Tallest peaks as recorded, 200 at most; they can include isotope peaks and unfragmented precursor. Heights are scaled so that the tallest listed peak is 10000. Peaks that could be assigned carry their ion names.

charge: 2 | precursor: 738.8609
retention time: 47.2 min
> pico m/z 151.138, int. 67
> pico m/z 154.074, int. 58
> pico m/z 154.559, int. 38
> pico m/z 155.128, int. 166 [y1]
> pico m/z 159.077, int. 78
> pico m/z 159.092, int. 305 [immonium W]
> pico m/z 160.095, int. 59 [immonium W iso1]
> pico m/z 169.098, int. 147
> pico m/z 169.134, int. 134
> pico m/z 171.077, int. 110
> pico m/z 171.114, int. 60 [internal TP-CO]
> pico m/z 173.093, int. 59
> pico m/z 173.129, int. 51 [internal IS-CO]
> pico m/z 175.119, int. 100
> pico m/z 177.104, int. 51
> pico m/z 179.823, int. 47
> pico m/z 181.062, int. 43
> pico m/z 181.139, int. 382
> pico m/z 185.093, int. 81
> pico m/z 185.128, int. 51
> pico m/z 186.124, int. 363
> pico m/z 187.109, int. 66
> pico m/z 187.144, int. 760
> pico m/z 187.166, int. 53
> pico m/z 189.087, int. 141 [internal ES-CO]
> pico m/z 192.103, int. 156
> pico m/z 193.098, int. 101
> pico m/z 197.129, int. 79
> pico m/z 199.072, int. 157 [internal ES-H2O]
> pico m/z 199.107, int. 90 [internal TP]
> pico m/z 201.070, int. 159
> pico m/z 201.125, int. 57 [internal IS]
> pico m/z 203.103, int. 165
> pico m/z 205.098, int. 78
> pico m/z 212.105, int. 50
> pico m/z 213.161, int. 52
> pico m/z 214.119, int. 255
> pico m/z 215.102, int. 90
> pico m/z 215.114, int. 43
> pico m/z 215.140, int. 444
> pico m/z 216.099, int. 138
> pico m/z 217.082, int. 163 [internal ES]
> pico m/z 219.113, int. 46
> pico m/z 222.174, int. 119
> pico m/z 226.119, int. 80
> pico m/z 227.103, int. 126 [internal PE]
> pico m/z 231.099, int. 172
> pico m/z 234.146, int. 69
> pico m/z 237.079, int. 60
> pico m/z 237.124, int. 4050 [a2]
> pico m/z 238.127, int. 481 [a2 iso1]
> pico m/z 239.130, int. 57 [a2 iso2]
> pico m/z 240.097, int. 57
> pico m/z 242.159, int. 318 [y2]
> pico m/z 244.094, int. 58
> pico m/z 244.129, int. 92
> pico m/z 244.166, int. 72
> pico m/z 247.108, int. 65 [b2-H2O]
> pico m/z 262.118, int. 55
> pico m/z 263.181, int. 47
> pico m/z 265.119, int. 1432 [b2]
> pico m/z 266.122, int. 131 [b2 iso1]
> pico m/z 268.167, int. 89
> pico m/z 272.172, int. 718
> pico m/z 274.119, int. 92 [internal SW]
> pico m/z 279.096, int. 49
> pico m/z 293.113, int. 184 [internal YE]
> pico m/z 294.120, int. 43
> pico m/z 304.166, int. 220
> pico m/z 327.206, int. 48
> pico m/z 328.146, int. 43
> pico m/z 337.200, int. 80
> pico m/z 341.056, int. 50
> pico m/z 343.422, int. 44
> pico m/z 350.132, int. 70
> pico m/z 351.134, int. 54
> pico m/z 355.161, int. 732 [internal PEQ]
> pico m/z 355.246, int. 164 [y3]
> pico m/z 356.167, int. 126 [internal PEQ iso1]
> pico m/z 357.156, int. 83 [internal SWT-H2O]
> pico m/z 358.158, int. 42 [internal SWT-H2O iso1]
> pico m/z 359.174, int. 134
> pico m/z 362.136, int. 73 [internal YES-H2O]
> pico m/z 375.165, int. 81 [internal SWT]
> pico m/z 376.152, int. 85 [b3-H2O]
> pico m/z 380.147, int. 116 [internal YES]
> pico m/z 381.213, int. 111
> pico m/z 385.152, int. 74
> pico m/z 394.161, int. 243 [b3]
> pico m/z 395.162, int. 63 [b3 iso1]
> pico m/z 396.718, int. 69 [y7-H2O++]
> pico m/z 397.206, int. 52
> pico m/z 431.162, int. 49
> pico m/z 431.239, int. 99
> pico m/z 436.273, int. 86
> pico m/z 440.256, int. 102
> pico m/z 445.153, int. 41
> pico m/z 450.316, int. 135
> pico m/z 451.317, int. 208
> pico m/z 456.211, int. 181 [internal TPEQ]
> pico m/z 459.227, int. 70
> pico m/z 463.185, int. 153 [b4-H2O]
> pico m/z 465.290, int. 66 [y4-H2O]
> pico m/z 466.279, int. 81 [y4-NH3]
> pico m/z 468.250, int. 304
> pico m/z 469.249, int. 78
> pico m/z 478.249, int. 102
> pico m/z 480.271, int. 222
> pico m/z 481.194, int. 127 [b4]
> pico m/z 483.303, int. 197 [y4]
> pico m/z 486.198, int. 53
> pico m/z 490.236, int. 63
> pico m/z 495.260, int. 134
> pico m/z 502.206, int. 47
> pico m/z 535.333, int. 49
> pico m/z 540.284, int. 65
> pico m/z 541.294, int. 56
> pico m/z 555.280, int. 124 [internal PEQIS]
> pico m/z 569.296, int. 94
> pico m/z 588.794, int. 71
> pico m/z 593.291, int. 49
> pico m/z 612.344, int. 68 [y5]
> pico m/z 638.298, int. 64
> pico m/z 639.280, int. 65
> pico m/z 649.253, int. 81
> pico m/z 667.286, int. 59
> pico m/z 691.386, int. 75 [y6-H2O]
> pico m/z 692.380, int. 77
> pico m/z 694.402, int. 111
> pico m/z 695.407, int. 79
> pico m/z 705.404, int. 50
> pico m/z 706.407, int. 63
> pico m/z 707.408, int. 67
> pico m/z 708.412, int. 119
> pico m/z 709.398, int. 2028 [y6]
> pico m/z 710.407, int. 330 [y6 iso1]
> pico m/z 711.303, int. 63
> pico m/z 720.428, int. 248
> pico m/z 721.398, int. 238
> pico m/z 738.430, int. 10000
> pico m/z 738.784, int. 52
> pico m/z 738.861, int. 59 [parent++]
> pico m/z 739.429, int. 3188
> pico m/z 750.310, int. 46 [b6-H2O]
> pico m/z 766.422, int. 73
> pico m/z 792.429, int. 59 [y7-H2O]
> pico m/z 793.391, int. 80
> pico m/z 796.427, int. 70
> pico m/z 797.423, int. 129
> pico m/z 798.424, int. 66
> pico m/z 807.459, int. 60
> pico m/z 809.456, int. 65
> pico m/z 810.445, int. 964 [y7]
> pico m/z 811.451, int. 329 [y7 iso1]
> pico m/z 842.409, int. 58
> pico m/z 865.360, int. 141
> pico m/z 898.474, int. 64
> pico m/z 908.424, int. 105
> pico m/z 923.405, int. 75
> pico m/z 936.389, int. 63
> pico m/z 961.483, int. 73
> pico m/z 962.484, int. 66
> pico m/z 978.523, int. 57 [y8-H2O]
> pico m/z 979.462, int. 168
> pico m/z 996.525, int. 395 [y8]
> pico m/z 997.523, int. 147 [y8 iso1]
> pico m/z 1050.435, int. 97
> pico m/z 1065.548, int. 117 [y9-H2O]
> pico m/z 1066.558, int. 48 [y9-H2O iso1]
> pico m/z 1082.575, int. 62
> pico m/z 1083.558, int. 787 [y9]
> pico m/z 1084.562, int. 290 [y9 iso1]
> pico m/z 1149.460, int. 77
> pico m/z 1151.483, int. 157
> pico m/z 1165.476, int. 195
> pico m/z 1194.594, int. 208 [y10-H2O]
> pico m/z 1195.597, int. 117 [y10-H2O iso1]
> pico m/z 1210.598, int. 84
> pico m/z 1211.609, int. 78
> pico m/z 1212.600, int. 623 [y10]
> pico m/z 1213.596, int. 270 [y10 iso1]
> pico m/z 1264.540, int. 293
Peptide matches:
#1 TYESWTPEQISK(+8) - 99%
Modifications: a heavy SILAC label on K12
Theoretical neutral mass: 1475.7024 Da
Taxon: Homo sapiens
Residues the ladder does not order: T1-Y2

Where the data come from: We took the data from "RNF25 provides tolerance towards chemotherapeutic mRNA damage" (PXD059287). The sample was obtained from Homo sapiens. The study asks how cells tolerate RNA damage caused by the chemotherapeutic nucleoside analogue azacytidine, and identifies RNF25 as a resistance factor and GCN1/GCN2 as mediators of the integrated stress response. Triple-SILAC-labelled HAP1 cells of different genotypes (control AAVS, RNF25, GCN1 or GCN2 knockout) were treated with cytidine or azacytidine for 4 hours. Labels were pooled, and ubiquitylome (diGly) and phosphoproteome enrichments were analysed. Experimental condition: strain: HAP1; material: cells; dose: 5 µM; time: 4 hours; extract: diGly (ubiquitin remnant) peptide enrichment. The digestion used trypsin. Instrument: Q Exactive Plus, HCD.